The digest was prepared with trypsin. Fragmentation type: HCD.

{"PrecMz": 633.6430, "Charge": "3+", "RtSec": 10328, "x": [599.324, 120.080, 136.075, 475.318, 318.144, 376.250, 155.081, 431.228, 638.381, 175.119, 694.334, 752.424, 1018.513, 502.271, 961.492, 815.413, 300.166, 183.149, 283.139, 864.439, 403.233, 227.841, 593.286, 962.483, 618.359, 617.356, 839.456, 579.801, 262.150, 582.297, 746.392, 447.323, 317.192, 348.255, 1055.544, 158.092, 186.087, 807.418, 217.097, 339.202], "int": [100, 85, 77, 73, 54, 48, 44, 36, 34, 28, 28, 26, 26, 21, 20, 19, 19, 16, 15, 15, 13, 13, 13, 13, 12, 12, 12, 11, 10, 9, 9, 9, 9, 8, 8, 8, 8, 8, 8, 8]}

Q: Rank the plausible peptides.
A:
1. (+304.21)-AVYNSFS(+79.97)FPGQAAR (confidence 0.99)

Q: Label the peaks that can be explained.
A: 175.12 (y1) | 317.19 (y3) | 502.27 (y5) | 599.32 (y6) | 300.17 (y6(2+)) | 746.39 (y7) | 376.25 (b1) | 475.32 (b2) | 638.38 (b3) | 752.42 (b4) | 839.46 (b5) | 158.09 (y1-NH3) | 582.30 (y6-NH3) | 815.41 (y8-H3PO4) | 962.48 (y9-H3PO4) | 1055.54 (b7-H3PO4) | 348.26 (a1) | 447.32 (a2) | 155.08 (int PG) | 186.09 (int GQ) | 283.14 (int PGQ) | 120.08 (F immonium) | 136.08 (Y immonium)

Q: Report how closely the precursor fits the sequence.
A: The calculated m/z is 633.6422, so the error is +1.2 ppm.

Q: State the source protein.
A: CCR4-NOT transcription complex subunit 4 (CNOT4, O95628), residues 484 to 497.

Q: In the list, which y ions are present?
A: y1, y3, y5, y6 and y7.

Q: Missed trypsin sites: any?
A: There are none.